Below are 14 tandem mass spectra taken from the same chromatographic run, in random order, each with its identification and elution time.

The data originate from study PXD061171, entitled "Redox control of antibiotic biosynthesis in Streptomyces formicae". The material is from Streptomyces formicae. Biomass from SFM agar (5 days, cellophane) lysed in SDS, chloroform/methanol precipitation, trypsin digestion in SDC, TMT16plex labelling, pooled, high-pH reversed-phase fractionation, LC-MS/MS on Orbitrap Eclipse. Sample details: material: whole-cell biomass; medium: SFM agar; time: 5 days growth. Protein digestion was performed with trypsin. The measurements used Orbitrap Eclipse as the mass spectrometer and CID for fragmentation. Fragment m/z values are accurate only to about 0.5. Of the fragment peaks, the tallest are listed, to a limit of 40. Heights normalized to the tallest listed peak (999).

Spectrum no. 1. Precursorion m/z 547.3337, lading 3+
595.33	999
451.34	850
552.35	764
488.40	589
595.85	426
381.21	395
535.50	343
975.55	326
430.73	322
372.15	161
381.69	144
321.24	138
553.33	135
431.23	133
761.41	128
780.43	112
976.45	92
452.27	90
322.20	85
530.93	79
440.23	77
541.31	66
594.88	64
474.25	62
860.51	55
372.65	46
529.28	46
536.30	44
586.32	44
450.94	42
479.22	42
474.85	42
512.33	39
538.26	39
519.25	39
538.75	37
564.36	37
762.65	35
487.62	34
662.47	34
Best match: [+304.2071]-AGQTVVDITK[+304.2071] - confident
What each peak is:
595.33	999 <b9 2+>
451.34	850 <y1>
552.35	764 <y2>
488.40	589 <b7 2+>
595.85	426 <none>
381.21	395 <b5 2+>
535.50	343 <none>
975.55	326 <b7>
430.73	322 <b6 2+>
372.15	161 <b5-H2O 2+>
381.69	144 <none>
321.24	138 <none>
553.33	135 <y2 13C>
431.23	133 <none>
761.41	128 <b5>
780.43	112 <y4>
976.45	92 <b7 13C>
452.27	90 <y1 13C>
322.20	85 <none>
530.93	79 <none>
440.23	77 <y5 2+>
541.31	66 <none>
594.88	64 <none>
474.25	62 <none>
860.51	55 <b6>
372.65	46 <none>
529.28	46 <none>
536.30	44 <none>
586.32	44 <b9-H2O 2+>
450.94	42 <none>
479.22	42 <b7-H2O 2+>
474.85	42 <none>
512.33	39 <none>
538.26	39 <none>
519.25	39 <none>
538.75	37 <none>
564.36	37 <none>
762.65	35 <none>
487.62	34 <none>
662.47	34 <b4>
Recorded at 64.0 min

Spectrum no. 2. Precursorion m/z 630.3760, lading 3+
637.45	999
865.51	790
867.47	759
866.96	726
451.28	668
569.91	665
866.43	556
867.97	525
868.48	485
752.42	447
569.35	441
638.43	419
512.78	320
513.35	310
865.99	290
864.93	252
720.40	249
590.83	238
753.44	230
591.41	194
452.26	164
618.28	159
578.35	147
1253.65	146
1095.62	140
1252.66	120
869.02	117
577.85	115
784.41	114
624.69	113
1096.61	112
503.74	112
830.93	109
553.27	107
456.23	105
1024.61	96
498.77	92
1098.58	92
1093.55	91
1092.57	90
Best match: [+304.2071]-RSYLSLLDWK[+304.2071] - confident
What each peak is:
637.45	999 <y2>
865.51	790 <y4>
867.47	759 <none>
866.96	726 <none>
451.28	668 <y1>
569.91	665 <none>
866.43	556 <none>
867.97	525 <none>
868.48	485 <none>
752.42	447 <y3>
569.35	441 <b7 2+>
638.43	419 <y2 13C>
512.78	320 <b6 2+>
513.35	310 <none>
865.99	290 <none>
864.93	252 <none>
720.40	249 <b9 2+>
590.83	238 <none>
753.44	230 <y3 13C>
591.41	194 <none>
452.26	164 <y1 13C>
618.28	159 <none>
578.35	147 <none>
1253.65	146 <none>
1095.62	140 <none>
1252.66	120 <b8>
869.02	117 <none>
577.85	115 <none>
784.41	114 <none>
624.69	113 <precursor-H2O 3+>
1096.61	112 <none>
503.74	112 <none>
830.93	109 <none>
553.27	107 <none>
456.23	105 <b5 2+>
1024.61	96 <b6>
498.77	92 <none>
1098.58	92 <none>
1093.55	91 <none>
1092.57	90 <none>
Recorded at 91.1 min

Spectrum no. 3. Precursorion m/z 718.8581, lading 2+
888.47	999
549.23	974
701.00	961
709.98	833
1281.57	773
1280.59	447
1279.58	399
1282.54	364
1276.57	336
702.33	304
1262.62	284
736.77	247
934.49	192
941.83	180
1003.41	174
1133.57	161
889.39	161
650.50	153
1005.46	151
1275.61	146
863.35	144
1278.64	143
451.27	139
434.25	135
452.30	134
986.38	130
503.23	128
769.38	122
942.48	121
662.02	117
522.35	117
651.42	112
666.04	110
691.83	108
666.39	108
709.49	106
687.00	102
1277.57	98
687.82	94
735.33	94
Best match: [+304.2071]-EDWQAAQER - confident
What each peak is:
888.47	999 <y7>
549.23	974 <b2>
701.00	961 <none>
709.98	833 <precursor-H2O 2+>
1281.57	773 <none>
1280.59	447 <none>
1279.58	399 <none>
1282.54	364 <none>
1276.57	336 <none>
702.33	304 <y6>
1262.62	284 <b8>
736.77	247 <none>
934.49	192 <b5>
941.83	180 <none>
1003.41	174 <y8>
1133.57	161 <b7>
889.39	161 <y7 13C>
650.50	153 <none>
1005.46	151 <b6>
1275.61	146 <none>
863.35	144 <b4>
1278.64	143 <none>
451.27	139 <none>
434.25	135 <b1>
452.30	134 <none>
986.38	130 <y8-NH3>
503.23	128 <y4>
769.38	122 <none>
942.48	121 <none>
662.02	117 <none>
522.35	117 <none>
651.42	112 <none>
666.04	110 <none>
691.83	108 <none>
666.39	108 <none>
709.49	106 <none>
687.00	102 <none>
1277.57	98 <none>
687.82	94 <none>
735.33	94 <b3>
Recorded at 47.8 min

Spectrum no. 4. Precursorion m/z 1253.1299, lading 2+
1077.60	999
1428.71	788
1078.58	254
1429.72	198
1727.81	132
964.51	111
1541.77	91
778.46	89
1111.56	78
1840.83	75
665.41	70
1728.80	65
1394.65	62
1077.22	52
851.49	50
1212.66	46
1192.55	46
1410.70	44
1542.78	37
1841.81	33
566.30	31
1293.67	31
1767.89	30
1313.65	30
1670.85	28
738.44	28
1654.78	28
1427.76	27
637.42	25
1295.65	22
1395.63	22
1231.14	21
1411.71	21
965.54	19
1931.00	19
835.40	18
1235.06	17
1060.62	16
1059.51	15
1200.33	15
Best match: [+304.2071]-TC[+57.0215]VLGEFTTDPEIYGEITR - confident
What each peak is:
1077.60	999 <y9>
1428.71	788 <b10>
1078.58	254 <y9 13C>
1429.72	198 <b10 13C>
1727.81	132 <y15>
964.51	111 <b6>
1541.77	91 <y13>
778.46	89 <b4>
1111.56	78 <b7>
1840.83	75 <y16>
665.41	70 <b3>
1728.80	65 <y15 13C>
1394.65	62 <y12>
1077.22	52 <none>
851.49	50 <y7>
1212.66	46 <b8>
1192.55	46 <y10>
1410.70	44 <b10-H2O>
1542.78	37 <y13 13C>
1841.81	33 <y16 13C>
566.30	31 <b2>
1293.67	31 <y11>
1767.89	30 <b13>
1313.65	30 <b9>
1670.85	28 <y14>
738.44	28 <y6>
1654.78	28 <b12>
1427.76	27 <none>
637.42	25 <a3>
1295.65	22 <b9-H2O>
1395.63	22 <y12 13C>
1231.14	21 <none>
1411.71	21 <none>
965.54	19 <b6 13C>
1931.00	19 <b14>
835.40	18 <b5>
1235.06	17 <none>
1060.62	16 <y9-NH3>
1059.51	15 <y9-H2O>
1200.33	15 <none>
Recorded at 89.8 min

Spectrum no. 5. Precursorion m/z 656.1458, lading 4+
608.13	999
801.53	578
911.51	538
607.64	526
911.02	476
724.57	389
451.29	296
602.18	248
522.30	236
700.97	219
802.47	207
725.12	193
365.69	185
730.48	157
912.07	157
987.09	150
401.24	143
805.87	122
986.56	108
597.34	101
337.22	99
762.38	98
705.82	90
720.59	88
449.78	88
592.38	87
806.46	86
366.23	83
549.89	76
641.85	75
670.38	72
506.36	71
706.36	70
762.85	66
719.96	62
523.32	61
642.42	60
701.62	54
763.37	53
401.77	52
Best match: [+304.2071]-ILAAGAPLSLQVHPDLAQAK[+304.2071] - fairly confident; else [+304.2071]-LLAAGAPLSLQVHPDLAQAK[+304.2071] - doubtful
These differ only by I and L, which have the same mass.
What each peak is (top candidate):
608.13	999 <y14 3+>
801.53	578 <b6>
911.51	538 <y14 2+>
607.64	526 <none>
911.02	476 <none>
724.57	389 <none>
451.29	296 <y1>
602.18	248 <none>
522.30	236 <y2>
700.97	219 <none>
802.47	207 <b6 13C>
725.12	193 <none>
365.69	185 <b5 2+>
730.48	157 <b5>
912.07	157 <none>
987.09	150 <none>
401.24	143 <b6 2+>
805.87	122 <y12 2+>
986.56	108 <b17 2+>
597.34	101 <b10-H2O 2+>
337.22	99 <b4 2+>
762.38	98 <y11 2+>
705.82	90 <y10 2+>
720.59	88 <none>
449.78	88 <b7 2+>
592.38	87 <y8 2+>
806.46	86 <none>
366.23	83 <none>
549.89	76 <b9 2+>
641.85	75 <y9 2+>
670.38	72 <b11 2+>
506.36	71 <b8 2+>
706.36	70 <none>
762.85	66 <none>
719.96	62 <b12 2+>
523.32	61 <y2 13C>
642.42	60 <none>
701.62	54 <none>
763.37	53 <none>
401.77	52 <none>
Recorded at 84.8 min

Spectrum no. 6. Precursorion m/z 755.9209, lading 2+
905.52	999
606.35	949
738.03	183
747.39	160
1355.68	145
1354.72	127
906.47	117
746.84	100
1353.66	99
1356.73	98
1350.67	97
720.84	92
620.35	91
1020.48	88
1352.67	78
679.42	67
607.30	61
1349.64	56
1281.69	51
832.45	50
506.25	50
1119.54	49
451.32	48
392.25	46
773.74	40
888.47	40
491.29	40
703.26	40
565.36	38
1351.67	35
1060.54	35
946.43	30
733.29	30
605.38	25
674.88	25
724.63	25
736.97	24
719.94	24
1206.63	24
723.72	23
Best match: [+304.2071]-SVDPENNK[+304.2071] - confident
What each peak is:
905.52	999 <y5>
606.35	949 <b3>
738.03	183 <none>
747.39	160 <none>
1355.68	145 <none>
1354.72	127 <none>
906.47	117 <y5 13C>
746.84	100 <precursor-H2O 2+>
1353.66	99 <none>
1356.73	98 <none>
1350.67	97 <none>
720.84	92 <none>
620.35	91 <none>
1020.48	88 <y6>
1352.67	78 <none>
679.42	67 <y3>
607.30	61 <b3 13C>
1349.64	56 <none>
1281.69	51 <none>
832.45	50 <b5>
506.25	50 <none>
1119.54	49 <y7>
451.32	48 <y1>
392.25	46 <b1>
773.74	40 <none>
888.47	40 <y5-NH3>
491.29	40 <b2>
703.26	40 <b4>
565.36	38 <y2>
1351.67	35 <none>
1060.54	35 <b7>
946.43	30 <b6>
733.29	30 <none>
605.38	25 <none>
674.88	25 <none>
724.63	25 <none>
736.97	24 <none>
719.94	24 <none>
1206.63	24 <none>
723.72	23 <none>
Recorded at 44.8 min

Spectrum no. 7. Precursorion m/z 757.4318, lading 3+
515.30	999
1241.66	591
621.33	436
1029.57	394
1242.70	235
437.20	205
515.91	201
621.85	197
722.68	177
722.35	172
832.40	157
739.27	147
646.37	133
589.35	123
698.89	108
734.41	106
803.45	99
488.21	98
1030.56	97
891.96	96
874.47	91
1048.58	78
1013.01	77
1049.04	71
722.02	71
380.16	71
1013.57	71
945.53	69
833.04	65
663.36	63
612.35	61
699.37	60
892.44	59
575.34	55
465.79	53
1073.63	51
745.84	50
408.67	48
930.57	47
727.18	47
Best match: [+304.2071]-AQAALGNVPAGAAATITELAR - confident
What each peak is:
515.30	999 <b8 2+>
1241.66	591 <y13>
621.33	436 <y13 2+>
1029.57	394 <b8>
1242.70	235 <y13 13C>
437.20	205 <none>
515.91	201 <none>
621.85	197 <none>
722.68	177 <none>
722.35	172 <none>
832.40	157 <b16-H2O 2+>
739.27	147 <none>
646.37	133 <b4>
589.35	123 <y5>
698.89	108 <b13 2+>
734.41	106 <b14 2+>
803.45	99 <y7>
488.21	98 <y4>
1030.56	97 <b8 13C>
891.96	96 <b17 2+>
874.47	91 <y8>
1048.58	78 <b20 2+>
1013.01	77 <b19 2+>
1049.04	71 <none>
722.02	71 <none>
380.16	71 <none>
1013.57	71 <none>
945.53	69 <y9>
833.04	65 <none>
663.36	63 <b12 2+>
612.35	61 <y13-H2O 2+>
699.37	60 <none>
892.44	59 <none>
575.34	55 <b3>
465.79	53 <b7 2+>
1073.63	51 <y11>
745.84	50 <none>
408.67	48 <none>
930.57	47 <b7>
727.18	47 <none>
Recorded at 89.1 min

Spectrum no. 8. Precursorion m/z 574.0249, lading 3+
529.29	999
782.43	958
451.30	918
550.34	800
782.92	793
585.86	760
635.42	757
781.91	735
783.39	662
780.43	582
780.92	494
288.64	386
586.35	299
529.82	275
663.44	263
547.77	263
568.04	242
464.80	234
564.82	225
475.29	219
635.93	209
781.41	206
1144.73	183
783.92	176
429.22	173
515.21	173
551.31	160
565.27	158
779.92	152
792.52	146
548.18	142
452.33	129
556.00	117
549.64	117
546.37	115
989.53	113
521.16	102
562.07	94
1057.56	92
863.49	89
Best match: [+304.2071]-RDPAIAELVK[+304.2071] - confident
What each peak is:
529.29	999 <b7 2+>
782.43	958 <none>
451.30	918 <y1>
550.34	800 <y2>
782.92	793 <none>
585.86	760 <b8 2+>
635.42	757 <b9 2+>
781.91	735 <none>
783.39	662 <none>
780.43	582 <none>
780.92	494 <none>
288.64	386 <b2 2+>
586.35	299 <none>
529.82	275 <none>
663.44	263 <y3>
547.77	263 <none>
568.04	242 <precursor-H2O 3+>
464.80	234 <b6 2+>
564.82	225 <none>
475.29	219 <none>
635.93	209 <none>
781.41	206 <none>
1144.73	183 <y8>
783.92	176 <none>
429.22	173 <b5 2+>
515.21	173 <none>
551.31	160 <y2 13C>
565.27	158 <none>
779.92	152 <none>
792.52	146 <y4>
548.18	142 <a2>
452.33	129 <y1 13C>
556.00	117 <none>
549.64	117 <none>
546.37	115 <none>
989.53	113 <none>
521.16	102 <none>
562.07	94 <none>
1057.56	92 <b7>
863.49	89 <y5>
Recorded at 67.1 min

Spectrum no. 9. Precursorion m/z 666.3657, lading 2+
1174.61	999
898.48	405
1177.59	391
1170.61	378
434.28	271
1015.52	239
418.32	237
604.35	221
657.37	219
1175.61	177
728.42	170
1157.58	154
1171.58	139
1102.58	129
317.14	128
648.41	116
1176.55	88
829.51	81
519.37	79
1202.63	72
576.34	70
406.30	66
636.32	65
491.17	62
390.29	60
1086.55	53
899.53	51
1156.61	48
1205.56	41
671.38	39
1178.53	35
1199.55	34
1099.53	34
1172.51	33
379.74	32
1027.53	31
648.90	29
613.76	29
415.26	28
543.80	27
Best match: [+304.2071]-EGLGPAGEAAR - confident
What each peak is:
1174.61	999 <none>
898.48	405 <y10>
1177.59	391 <none>
1170.61	378 <none>
434.28	271 <b1>
1015.52	239 <b8>
418.32	237 <none>
604.35	221 <b3>
657.37	219 <precursor-H2O 2+>
1175.61	177 <none>
728.42	170 <y8>
1157.58	154 <b10>
1171.58	139 <none>
1102.58	129 <none>
317.14	128 <y3>
648.41	116 <none>
1176.55	88 <none>
829.51	81 <b6>
519.37	79 <none>
1202.63	72 <none>
576.34	70 <a3>
406.30	66 <a1>
636.32	65 <none>
491.17	62 <b2>
390.29	60 <none>
1086.55	53 <b9>
899.53	51 <y10 13C>
1156.61	48 <none>
1205.56	41 <none>
671.38	39 <y7>
1178.53	35 <none>
1199.55	34 <none>
1099.53	34 <none>
1172.51	33 <none>
379.74	32 <none>
1027.53	31 <none>
648.90	29 <none>
613.76	29 <none>
415.26	28 <none>
543.80	27 <none>
Recorded at 44.7 min

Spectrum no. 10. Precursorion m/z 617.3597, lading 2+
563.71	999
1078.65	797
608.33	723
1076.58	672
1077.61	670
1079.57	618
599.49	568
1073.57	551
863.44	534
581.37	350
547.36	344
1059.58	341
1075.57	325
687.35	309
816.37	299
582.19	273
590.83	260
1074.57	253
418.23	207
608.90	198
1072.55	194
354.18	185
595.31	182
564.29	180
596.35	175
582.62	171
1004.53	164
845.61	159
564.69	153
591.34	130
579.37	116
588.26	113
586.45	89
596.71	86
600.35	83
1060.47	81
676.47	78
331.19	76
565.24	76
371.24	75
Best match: [+304.2071]-LETSQPVR - confident
What each peak is:
563.71	999 <none>
1078.65	797 <none>
608.33	723 <precursor-H2O 2+>
1076.58	672 <none>
1077.61	670 <none>
1079.57	618 <none>
599.49	568 <none>
1073.57	551 <none>
863.44	534 <b5>
581.37	350 <none>
547.36	344 <b2>
1059.58	341 <b7>
1075.57	325 <none>
687.35	309 <y6>
816.37	299 <y7>
582.19	273 <none>
590.83	260 <none>
1074.57	253 <none>
418.23	207 <b1>
608.90	198 <none>
1072.55	194 <none>
354.18	185 <y3-NH3>
595.31	182 <none>
564.29	180 <none>
596.35	175 <none>
582.62	171 <none>
1004.53	164 <none>
845.61	159 <none>
564.69	153 <none>
591.34	130 <none>
579.37	116 <none>
588.26	113 <none>
586.45	89 <none>
596.71	86 <none>
600.35	83 <none>
1060.47	81 <b7 13C>
676.47	78 <none>
331.19	76 <none>
565.24	76 <none>
371.24	75 <y3>
Recorded at 46.7 min

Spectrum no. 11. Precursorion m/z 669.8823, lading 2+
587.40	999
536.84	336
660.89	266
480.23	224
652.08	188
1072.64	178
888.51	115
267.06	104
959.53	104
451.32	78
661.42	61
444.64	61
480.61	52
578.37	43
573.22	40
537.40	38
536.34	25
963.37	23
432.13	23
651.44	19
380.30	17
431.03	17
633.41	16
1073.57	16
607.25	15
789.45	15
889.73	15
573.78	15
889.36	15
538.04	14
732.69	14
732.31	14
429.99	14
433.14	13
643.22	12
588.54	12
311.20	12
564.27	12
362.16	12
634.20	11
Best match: [+304.2071]-AGLGEGVALTF - confident
What each peak is:
587.40	999 <none>
536.84	336 <none>
660.89	266 <precursor-H2O 2+>
480.23	224 <none>
652.08	188 <none>
1072.64	178 <b9>
888.51	115 <b7>
267.06	104 <y2>
959.53	104 <b8>
451.32	78 <y4>
661.42	61 <none>
444.64	61 <none>
480.61	52 <none>
578.37	43 <none>
573.22	40 <none>
537.40	38 <none>
536.34	25 <none>
963.37	23 <y10>
432.13	23 <none>
651.44	19 <none>
380.30	17 <none>
431.03	17 <none>
633.41	16 <none>
1073.57	16 <b9 13C>
607.25	15 <none>
789.45	15 <none>
889.73	15 <none>
573.78	15 <none>
889.36	15 <b7 13C>
538.04	14 <none>
732.69	14 <none>
732.31	14 <none>
429.99	14 <none>
433.14	13 <none>
643.22	12 <none>
588.54	12 <none>
311.20	12 <none>
564.27	12 <none>
362.16	12 <none>
634.20	11 <none>
Recorded at 119.5 min

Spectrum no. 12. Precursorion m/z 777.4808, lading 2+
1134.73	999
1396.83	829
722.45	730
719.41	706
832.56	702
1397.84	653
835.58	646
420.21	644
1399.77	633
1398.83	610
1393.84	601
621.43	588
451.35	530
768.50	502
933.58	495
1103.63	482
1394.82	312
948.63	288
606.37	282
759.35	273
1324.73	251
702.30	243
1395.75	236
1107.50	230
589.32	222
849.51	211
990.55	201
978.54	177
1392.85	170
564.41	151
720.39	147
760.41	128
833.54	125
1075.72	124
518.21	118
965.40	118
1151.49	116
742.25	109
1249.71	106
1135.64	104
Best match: [+304.2071]-DWLLTGLK[+304.2071] - confident
What each peak is:
1134.73	999 <y7>
1396.83	829 <none>
722.45	730 <y4>
719.41	706 <b3>
832.56	702 <b4>
1397.84	653 <none>
835.58	646 <y5>
420.21	644 <b1>
1399.77	633 <none>
1398.83	610 <none>
1393.84	601 <none>
621.43	588 <y3>
451.35	530 <y1>
768.50	502 <precursor-H2O 2+>
933.58	495 <b5>
1103.63	482 <b7>
1394.82	312 <none>
948.63	288 <y6>
606.37	282 <b2>
759.35	273 <none>
1324.73	251 <none>
702.30	243 <none>
1395.75	236 <none>
1107.50	230 <none>
589.32	222 <b2-NH3>
849.51	211 <none>
990.55	201 <b6>
978.54	177 <none>
1392.85	170 <none>
564.41	151 <y2>
720.39	147 <b3 13C>
760.41	128 <none>
833.54	125 <b4 13C>
1075.72	124 <none>
518.21	118 <none>
965.40	118 <none>
1151.49	116 <none>
742.25	109 <none>
1249.71	106 <none>
1135.64	104 <y7 13C>
Recorded at 91.3 min

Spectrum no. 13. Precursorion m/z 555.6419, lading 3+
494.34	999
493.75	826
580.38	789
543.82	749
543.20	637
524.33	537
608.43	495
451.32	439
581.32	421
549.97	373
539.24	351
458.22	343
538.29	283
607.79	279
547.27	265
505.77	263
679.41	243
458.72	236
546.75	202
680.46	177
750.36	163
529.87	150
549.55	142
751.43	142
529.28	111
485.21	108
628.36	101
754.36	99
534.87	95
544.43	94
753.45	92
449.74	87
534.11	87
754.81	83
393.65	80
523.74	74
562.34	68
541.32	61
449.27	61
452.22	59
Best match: [+304.2071]-GEHGTEAVEK[+304.2071] - confident
What each peak is:
494.34	999 <none>
493.75	826 <b7 2+>
580.38	789 <y2>
543.82	749 <none>
543.20	637 <b8 2+>
524.33	537 <none>
608.43	495 <none>
451.32	439 <y1>
581.32	421 <none>
549.97	373 <precursor-H2O 3+>
539.24	351 <none>
458.22	343 <b6 2+>
538.29	283 <none>
607.79	279 <b9 2+>
547.27	265 <none>
505.77	263 <none>
679.41	243 <y3>
458.72	236 <none>
546.75	202 <none>
680.46	177 <none>
750.36	163 <y4>
529.87	150 <none>
549.55	142 <none>
751.43	142 <none>
529.28	111 <none>
485.21	108 <none>
628.36	101 <b3>
754.36	99 <none>
534.87	95 <none>
544.43	94 <none>
753.45	92 <none>
449.74	87 <none>
534.11	87 <none>
754.81	83 <none>
393.65	80 <b5 2+>
523.74	74 <none>
562.34	68 <y2-H2O>
541.32	61 <none>
449.27	61 <b6-H2O 2+>
452.22	59 <y1 13C>
Recorded at 37.7 min

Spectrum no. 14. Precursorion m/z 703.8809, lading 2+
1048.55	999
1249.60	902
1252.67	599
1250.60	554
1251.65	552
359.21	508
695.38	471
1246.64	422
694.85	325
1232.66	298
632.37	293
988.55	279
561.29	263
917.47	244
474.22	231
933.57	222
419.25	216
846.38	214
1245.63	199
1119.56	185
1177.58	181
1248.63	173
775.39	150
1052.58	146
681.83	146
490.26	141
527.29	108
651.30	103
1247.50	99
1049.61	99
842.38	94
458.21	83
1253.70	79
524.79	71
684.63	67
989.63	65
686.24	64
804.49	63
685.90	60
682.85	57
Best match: [+304.2071]-NAAAATEDAIR - confident
What each peak is:
1048.55	999 <b8>
1249.60	902 <none>
1252.67	599 <none>
1250.60	554 <none>
1251.65	552 <none>
359.21	508 <y3>
695.38	471 <none>
1246.64	422 <none>
694.85	325 <precursor-H2O 2+>
1232.66	298 <b10>
632.37	293 <b4>
988.55	279 <y10>
561.29	263 <b3>
917.47	244 <y9>
474.22	231 <y4>
933.57	222 <b7>
419.25	216 <b1>
846.38	214 <y8>
1245.63	199 <none>
1119.56	185 <b9>
1177.58	181 <none>
1248.63	173 <none>
775.39	150 <y7>
1052.58	146 <none>
681.83	146 <none>
490.26	141 <b2>
527.29	108 <none>
651.30	103 <none>
1247.50	99 <none>
1049.61	99 <b8 13C>
842.38	94 <none>
458.21	83 <none>
1253.70	79 <none>
524.79	71 <none>
684.63	67 <none>
989.63	65 <y10 13C>
686.24	64 <none>
804.49	63 <b6>
685.90	60 <none>
682.85	57 <none>
Recorded at 46.1 min